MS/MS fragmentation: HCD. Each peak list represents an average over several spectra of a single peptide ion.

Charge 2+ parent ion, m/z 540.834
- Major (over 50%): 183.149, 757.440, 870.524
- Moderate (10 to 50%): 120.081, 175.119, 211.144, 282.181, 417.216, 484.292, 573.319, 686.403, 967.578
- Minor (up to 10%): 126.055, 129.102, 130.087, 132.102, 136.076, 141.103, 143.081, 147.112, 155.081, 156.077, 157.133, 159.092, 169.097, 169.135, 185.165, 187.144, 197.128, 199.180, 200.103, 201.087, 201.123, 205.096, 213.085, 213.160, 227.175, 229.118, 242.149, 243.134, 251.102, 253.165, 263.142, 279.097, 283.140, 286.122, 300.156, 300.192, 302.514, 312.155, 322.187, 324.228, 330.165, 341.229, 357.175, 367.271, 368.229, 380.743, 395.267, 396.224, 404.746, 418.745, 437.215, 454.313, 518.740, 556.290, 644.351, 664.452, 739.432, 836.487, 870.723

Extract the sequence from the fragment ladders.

The precursor ion at m/z 540.834 carries charge 2+, so its neutral mass is 1079.653 Da.

y-ion ladder, read starting at the C-terminus, from H2O plus a proton (19.018):
y1 132.102: +113.084 = L/I
y2 263.142: +131.040 = M
y4 417.216: +154.074 = a gap, perhaps G + P
y5 573.319: +156.103 = R
y6 686.403: +113.084 = L/I
y7 757.440: +71.037 = A
y8 870.524: +113.084 = L/I
y9 967.578: +97.054 = P
What remains between the final y ion and the whole peptide (MH+)? 113.08 = L/I

b ions in order from the N-terminus, measured from a proton (1.007):
b2 211.144: +210.137 = a gap, perhaps L/I + P
b3 324.228: +113.084 = L/I
b4 395.267: +71.039 = A
b6 664.452: +269.185 = a gap, perhaps L/I + R

These singly charged ions give only part of the sequence: LPLALR[154.074 Da]ML. Mass does not tell L from I, so L stands for either.

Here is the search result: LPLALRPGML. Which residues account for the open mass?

The gap of 154.074 is PG, calculated 154.074.
The whole peptide comes to 1079.653 Da, against 1079.653 measured.

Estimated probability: 99%
Peak annotations: 757.440 [y7] | 870.524 [y8] | 183.149 [a2] | 211.144 [b2] | 686.403 [y6] | 484.292 [y9++] | 967.578 [y9] | 282.181 [internal PLA] | 417.216 [y4] | 573.319 [y5] | 395.267 [b4] | 454.313 [internal LALR] | 341.229 [internal ALR] | 286.122 [internal PGM] | 132.102 [y1] | 155.081 [internal PG] | 367.271 [a4] | 664.452 [b6] | 324.228 [b3] | 263.142 [y2] | 556.290 [y5-NH3]